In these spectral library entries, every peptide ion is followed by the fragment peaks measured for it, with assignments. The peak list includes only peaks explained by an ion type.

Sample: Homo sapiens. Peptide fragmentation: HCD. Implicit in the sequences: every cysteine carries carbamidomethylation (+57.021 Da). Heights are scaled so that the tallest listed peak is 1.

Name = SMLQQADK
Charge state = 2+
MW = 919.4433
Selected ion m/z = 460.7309
129.10; 0.02 "y1-H2O+"
130.09; 0.02 "y1-NH3+"
147.11; 0.05 "y1+"
191.09; 0.75 "a2+"
219.08; 0.49 "b2+"
242.15; 0.06 "int. LQ"
262.14; 0.06 "y2+"
332.17; 0.06 "b3+"
333.18; 0.08 "y3+"
351.69; 0.15 "y6++"
417.22; 0.07 "y7++"
443.22; 0.02 "y4-H2O+"
444.21; 0.04 "y4-NH3+"
451.73; 0.02 "parent-H2O++"
571.29; 0.05 "y5-H2O+"
572.27; 0.12 "y5-NH3+"
589.30; 0.30 "y5+"
685.36; 0.02 "y6-NH3+"
702.38; 1.00 "y6+"
833.43; 0.02 "y7+"
END
Confidence: high

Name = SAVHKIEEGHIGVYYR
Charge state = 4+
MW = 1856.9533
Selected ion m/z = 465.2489
110.07; 0.66 "imm. H"
131.08; 0.46 "a2+"
136.08; 0.18 "imm. Y"
159.08; 0.18 "b2+"
175.12; 0.15 "y1+"
209.14; 0.16 "int. VH-CO"
237.14; 0.66 "int. VH"
266.16; 0.10 "int. HK"
338.18; 0.10 "y2+"
501.25; 0.37 "y3+"
534.28; 0.19 "y13+++"
534.62; 0.33 "y13+++ isotope"
544.78; 0.19 "b10++"
600.32; 0.22 "y4+"
657.34; 1.00 "y5+"
668.34; 0.10 "y11++"
732.39; 0.17 "y12++"
732.89; 0.21 "y12++ isotope"
770.42; 0.26 "y6+"
END
Confidence: high

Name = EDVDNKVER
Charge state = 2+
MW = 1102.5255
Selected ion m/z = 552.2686
175.12; 0.58 "y1+"
187.11; 0.13 "int. DV-CO"
215.10; 0.09 "int. DV"
227.07; 0.31 "b2-H2O+"
245.08; 0.38 "b2+"
304.16; 0.42 "y2+"
314.67; 0.08 "y5-NH3++"
323.19; 0.59 "y5++"
326.13; 0.14 "b3-H2O+"
380.70; 0.43 "y6++"
403.23; 1.00 "y3+"
430.24; 0.68 "y7++"
487.75; 0.27 "y8++"
531.32; 0.43 "y4+"
543.26; 0.95 "parent-H2O++"
628.34; 0.11 "y5-NH3+"
645.37; 0.79 "y5+"
743.36; 0.15 "y6-NH3+"
760.39; 0.96 "y6+"
782.36; 0.09 "b7-H2O+"
859.46; 0.15 "y7+"
END
Confidence: high

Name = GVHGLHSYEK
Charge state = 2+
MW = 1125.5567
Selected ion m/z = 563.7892
110.07; 0.77 "imm. H"
129.10; 0.71 "a2+"
130.09; 0.38 "y1-NH3+"
136.08; 0.09 "imm. Y"
147.11; 0.36 "y1+"
195.09; 0.23 "int. HG"
251.15; 0.06 "int. LH"
258.15; 0.35 "y2-H2O+"
276.15; 1.00 "b3-H2O+"
294.16; 0.33 "b3+"
308.18; 0.11 "int. HGL"
351.18; 0.11 "b4+"
395.21; 0.12 "int. GLHS"
439.22; 0.21 "y3+"
445.23; 0.18 "int. HGLH"
464.27; 0.28 "b5+"
485.74; 0.08 "y8++"
517.21; 0.11 "int. HSYE"
526.26; 0.37 "y4+"
601.32; 0.09 "b6+"
663.32; 0.22 "y5+"
670.34; 0.06 "b7-H2O+"
776.40; 0.07 "y6+"
833.42; 0.77 "y7+"
952.47; 0.07 "y8-H2O+"
970.48; 0.20 "y8+"
END
Confidence: high